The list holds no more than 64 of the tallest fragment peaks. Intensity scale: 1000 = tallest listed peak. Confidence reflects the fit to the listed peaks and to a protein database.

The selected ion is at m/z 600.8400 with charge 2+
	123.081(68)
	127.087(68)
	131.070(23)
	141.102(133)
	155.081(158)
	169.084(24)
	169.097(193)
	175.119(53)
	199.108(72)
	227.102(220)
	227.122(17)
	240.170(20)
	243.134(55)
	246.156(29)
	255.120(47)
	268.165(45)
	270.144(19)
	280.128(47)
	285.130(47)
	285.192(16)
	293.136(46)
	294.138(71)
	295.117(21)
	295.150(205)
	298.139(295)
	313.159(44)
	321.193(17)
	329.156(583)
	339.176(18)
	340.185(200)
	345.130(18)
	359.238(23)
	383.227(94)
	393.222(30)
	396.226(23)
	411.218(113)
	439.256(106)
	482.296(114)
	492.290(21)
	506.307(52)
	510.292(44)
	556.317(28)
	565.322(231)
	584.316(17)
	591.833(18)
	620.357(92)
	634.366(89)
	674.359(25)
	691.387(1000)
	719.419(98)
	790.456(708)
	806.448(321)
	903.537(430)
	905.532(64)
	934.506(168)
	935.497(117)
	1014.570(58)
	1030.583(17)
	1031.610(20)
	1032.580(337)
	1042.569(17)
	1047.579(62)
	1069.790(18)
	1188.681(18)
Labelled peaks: y1 at 175.119; y2 at 246.156; y3 at 359.238; y4 at 506.307; y5 at 634.366; y6 at 691.387; y7 at 790.456; y8 at 903.537; y9 at 1032.580; y10^2 at 565.322; b2 at 169.097; b3 at 298.139; b5 at 510.292; y6-NH3 at 674.359; b3-H2O at 280.128; a2 at 141.102; a3 at 270.144; a5 at 482.296; p-H2O^2 at 591.833; int. PQ(+0.98)-CO at 199.108; int. PQ(+0.98) at 227.102; int. Q(+0.98)L at 243.134; int. PQ(+0.98)L at 340.185; int. PQ(+0.98)LV at 439.256
Possible peptides:
1) APQ(+0.98)LVGQFIAR | firm
Molecular formula: C55H89N15O15; Theoretical neutral mass: 1199.6663 Da; Precursor mass error: -0.7 ppm; Matched intensity: 60%; Bonds covered: 10 of 10; Neutral mass: 1199.665 Da

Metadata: The sample under study is from Homo sapiens. enzyme=trypsin. Frag. method: HCD.